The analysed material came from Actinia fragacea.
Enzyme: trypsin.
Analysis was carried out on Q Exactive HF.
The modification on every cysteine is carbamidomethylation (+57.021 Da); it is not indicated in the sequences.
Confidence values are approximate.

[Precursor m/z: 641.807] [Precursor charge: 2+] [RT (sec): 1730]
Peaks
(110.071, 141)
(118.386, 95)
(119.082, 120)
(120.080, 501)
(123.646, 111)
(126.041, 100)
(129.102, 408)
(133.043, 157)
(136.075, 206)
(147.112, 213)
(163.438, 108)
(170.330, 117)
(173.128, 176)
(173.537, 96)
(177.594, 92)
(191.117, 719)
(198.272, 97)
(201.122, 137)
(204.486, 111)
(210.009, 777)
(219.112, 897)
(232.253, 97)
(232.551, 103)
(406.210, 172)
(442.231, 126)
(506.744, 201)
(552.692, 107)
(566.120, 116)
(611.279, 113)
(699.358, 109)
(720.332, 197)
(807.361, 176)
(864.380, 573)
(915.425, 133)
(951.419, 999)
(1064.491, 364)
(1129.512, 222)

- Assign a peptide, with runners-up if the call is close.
  AFLSGSGEQAGMK, probability 99%

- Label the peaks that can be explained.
  immonium F (120.080), y(1)-H2O (129.102), y(1) (147.112), internal LS-CO (173.128), a(2) (191.117), internal LS (201.122), b(2) (219.112), y(4) (406.210), y(7) (720.332), y(8) (807.361), y(9) (864.380), y(10) (951.419), y(11) (1064.491)

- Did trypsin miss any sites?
  None present.

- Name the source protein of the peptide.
  phosphoglucomutase (alpha-D-glucose-1,6-bisphosphate-dependent) (LOC116307973, A0A6P8J8R7, Actinia tenebrosa), residues 207 to 219.

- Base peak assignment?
  The m/z 951.419 peak is y(10), meaning the last 10 residues (SGSGEQAGMK), charge 1+.